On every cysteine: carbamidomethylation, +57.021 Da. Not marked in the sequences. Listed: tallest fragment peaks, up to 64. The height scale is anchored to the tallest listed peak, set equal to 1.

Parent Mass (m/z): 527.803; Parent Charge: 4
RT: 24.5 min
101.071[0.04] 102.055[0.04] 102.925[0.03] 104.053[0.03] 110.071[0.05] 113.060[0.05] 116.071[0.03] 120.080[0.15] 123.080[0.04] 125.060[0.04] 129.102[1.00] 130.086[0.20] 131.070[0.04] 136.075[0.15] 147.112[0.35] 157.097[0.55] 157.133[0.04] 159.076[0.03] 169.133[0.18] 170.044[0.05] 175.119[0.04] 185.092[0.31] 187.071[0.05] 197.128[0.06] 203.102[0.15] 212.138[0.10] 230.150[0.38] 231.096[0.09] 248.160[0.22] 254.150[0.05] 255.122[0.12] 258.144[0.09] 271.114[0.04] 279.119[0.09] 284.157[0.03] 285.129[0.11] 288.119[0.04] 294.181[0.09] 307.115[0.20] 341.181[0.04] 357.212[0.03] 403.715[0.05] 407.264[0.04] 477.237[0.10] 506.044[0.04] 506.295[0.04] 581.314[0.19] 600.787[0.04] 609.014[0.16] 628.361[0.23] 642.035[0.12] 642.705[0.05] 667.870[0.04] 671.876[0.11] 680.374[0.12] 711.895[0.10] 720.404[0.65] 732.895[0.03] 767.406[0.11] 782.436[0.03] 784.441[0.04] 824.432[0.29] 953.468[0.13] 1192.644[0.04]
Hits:
  SPVGVTKPSPQTRLPAMITK (90%)
Mods: none; Monoisotopic mass: 2107.1823 Da; Cleavages seen: 10 of 19; Taxon: Homo sapiens; Stretches of unproven order: V5-T6, P10-I18
Assigned peaks:
101.071[0.04][imm. Q] 102.055[0.04][?] 102.925[0.03][?] 104.053[0.03][imm. M] 110.071[0.05][?] 113.060[0.05][?] 116.071[0.03][y2-NH3 2+] 120.080[0.15][?] 123.080[0.04][?] 125.060[0.04][?] 129.102[1.00][y1-H2O] 130.086[0.20][y1-NH3] 131.070[0.04][?] 136.075[0.15][?] 147.112[0.35][y1] 157.097[0.55][a2] 157.133[0.04][?] 159.076[0.03][?] 169.133[0.18][int(PV-CO)] 170.044[0.05][?] 175.119[0.04][?] 185.092[0.31][b2] 187.071[0.05][?] 197.128[0.06][int(PV)] 203.102[0.15][?] 212.138[0.10][?] 230.150[0.38][y2-H2O] 231.096[0.09][?] 248.160[0.22][y2] 254.150[0.05][int(PVG)] 255.122[0.12][?] 258.144[0.09][int(GVT)] 271.114[0.04][?] 279.119[0.09][?] 284.157[0.03][b3] 285.129[0.11][?] 288.119[0.04][?] 294.181[0.09][?] 307.115[0.20][?] 341.181[0.04][b4] 357.212[0.03][int(VGVT)] 403.715[0.05][?] 407.264[0.04][?] 477.237[0.10][?] 506.044[0.04][y19 4+] 506.295[0.04][y19 4+ M+1] 581.314[0.19][b12-H2O 2+] 600.787[0.04][?] 609.014[0.16][y17 3+] 628.361[0.23][y11 2+] 642.035[0.12][y18 3+] 642.705[0.05][?] 667.870[0.04][?] 671.876[0.11][y12 2+] 680.374[0.12][?] 711.895[0.10][y13-NH3 2+] 720.404[0.65][y13 2+] 732.895[0.03][?] 767.406[0.11][?] 782.436[0.03][?] 784.441[0.04][y14 2+] 824.432[0.29][?] 953.468[0.13][?] 1192.644[0.04][?]

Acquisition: The sample comes from Homo sapiens. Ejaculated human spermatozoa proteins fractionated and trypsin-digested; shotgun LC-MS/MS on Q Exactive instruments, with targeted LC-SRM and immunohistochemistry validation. Recorded for this sample: material: ejaculated spermatozoa. enzyme=trypsin. Acquired with HCD fragmentation.